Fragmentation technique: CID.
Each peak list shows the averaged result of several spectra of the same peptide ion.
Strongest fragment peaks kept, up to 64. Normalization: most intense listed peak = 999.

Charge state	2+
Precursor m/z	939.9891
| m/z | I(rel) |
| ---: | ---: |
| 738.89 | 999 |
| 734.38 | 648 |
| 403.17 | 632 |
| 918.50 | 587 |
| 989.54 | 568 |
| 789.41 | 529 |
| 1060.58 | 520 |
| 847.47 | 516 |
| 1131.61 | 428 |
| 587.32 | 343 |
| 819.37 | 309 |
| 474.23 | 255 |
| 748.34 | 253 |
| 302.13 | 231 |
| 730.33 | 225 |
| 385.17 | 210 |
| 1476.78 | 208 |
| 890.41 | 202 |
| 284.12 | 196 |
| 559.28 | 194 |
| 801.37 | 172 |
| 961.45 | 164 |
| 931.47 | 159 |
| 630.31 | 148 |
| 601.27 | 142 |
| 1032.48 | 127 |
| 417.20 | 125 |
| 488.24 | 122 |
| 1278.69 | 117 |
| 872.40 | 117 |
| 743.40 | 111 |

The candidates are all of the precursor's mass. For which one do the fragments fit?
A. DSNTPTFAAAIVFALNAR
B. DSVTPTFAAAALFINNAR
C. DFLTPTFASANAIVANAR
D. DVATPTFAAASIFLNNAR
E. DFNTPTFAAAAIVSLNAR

B
Matched b and y ion counts: 0 for A, 20 for B, 0 for C, 5 for D and 0 for E.

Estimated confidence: secure
Ions assigned: 474.23 -> y4, 587.32 -> y5 +I, 734.38 -> y6 +F, 847.47 -> y7 +L, 918.50 -> y8 +A, 989.54 -> y9 +A, 1060.58 -> y10 +A, 1131.61 -> y11 +A, 1278.69 -> y12 +F, 1476.78 -> y14 +PT, 738.89 -> y14++, 789.41 -> y15++ +T, 302.13 -> b3 +DSV, 403.17 -> b4 +T, 601.27 -> b6 +PT, 748.34 -> b7 +F, 819.37 -> b8 +A, 890.41 -> b9 +A, 961.45 -> b10 +A, 1032.48 -> b11 +A, 284.12 -> b3-H2O, 385.17 -> b4-H2O, 730.33 -> b7-H2O, 801.37 -> b8-H2O, 872.40 -> b9-H2O, 417.20 -> int(PTFA), 488.24 -> int(PTFAA), 559.28 -> int(PTFAAA)